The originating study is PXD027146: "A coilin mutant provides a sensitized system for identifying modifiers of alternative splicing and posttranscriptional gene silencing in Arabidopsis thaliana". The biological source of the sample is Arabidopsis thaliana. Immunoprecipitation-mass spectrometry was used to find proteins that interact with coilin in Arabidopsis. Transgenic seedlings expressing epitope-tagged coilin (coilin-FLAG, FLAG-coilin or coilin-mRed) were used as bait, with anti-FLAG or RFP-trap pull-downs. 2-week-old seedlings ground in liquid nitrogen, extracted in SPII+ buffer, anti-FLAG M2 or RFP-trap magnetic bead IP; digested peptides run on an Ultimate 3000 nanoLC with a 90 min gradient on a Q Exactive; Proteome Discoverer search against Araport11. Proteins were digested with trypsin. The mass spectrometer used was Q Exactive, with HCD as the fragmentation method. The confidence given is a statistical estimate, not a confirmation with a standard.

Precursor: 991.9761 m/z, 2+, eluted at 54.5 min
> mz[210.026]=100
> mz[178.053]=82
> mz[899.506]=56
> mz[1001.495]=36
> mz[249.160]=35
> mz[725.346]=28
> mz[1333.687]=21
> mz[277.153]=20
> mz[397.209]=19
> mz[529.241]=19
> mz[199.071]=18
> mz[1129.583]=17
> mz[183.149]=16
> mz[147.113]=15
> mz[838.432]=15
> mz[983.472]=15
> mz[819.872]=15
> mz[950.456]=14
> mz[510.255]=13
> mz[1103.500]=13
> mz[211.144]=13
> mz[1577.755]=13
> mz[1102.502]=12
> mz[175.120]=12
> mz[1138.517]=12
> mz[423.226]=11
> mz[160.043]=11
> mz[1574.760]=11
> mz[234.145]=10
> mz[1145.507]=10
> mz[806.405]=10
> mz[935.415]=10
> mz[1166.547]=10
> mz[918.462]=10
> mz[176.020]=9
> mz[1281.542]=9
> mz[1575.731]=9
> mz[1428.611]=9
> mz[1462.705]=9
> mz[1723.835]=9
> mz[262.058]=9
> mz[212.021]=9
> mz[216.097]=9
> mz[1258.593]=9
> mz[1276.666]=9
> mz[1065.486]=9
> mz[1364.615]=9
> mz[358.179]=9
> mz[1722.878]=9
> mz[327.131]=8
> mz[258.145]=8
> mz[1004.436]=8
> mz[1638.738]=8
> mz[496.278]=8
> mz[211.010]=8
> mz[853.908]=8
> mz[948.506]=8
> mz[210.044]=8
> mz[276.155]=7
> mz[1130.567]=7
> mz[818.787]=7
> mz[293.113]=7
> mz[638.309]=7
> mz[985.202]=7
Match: IYEDEGFKYISQSFEK [0.99]
Monoisotopic mass: 1981.9309 Da; Explained intensity: 33%; Bonds covered: 15 of 15; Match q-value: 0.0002
Peak annotations: y8 1001.495, a2 249.160, y6 725.346, y11 1333.687, b2 277.153, y9 1129.583, y1 147.113, y7 838.432, prec-NH3 2+ 983.472, y4 510.255, y13 1577.755, y3 423.226, b9 1145.507, y15 2+ 935.415, y12 1462.705, b10 1258.593, y10 1276.666, y2-H2O 258.145, y14 2+ 853.908, y2 276.155, y5 638.309